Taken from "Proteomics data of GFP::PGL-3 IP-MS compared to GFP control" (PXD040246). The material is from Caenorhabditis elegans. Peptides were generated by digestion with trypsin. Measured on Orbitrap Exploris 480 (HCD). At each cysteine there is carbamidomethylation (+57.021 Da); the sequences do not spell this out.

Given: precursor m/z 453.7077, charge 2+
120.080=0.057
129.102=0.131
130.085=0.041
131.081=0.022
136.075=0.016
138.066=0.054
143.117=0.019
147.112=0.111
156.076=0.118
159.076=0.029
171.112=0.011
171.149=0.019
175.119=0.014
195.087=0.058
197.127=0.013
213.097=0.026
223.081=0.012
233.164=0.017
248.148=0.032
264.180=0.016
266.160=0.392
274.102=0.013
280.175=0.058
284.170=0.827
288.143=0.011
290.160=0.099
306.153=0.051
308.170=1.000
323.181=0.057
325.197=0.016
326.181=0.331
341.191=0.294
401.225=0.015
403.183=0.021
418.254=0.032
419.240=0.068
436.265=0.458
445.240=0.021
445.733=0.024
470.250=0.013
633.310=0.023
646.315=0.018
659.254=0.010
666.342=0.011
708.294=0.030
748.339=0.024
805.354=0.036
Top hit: TGDYWHK - 99%
Formula: C42H55N11O12
Theoretical neutral mass: 905.4032 Da
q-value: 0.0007
Source protein: La-related protein 1 (larp-1, D5MCN2)
Species: Caenorhabditis elegans
Stretches of unproven order: none
Annotation: 129.10 is y1-H2O, 130.09 is y1-NH3, 131.08 is a2, 136.08 is Imm-Y, 147.11 is y1, 159.08 is b2, 266.16 is y2-H2O, 274.10 is b3, 284.17 is y2, 403.18 is y6++, 470.25 is y3, 633.31 is y4, 748.34 is y5, 805.35 is y6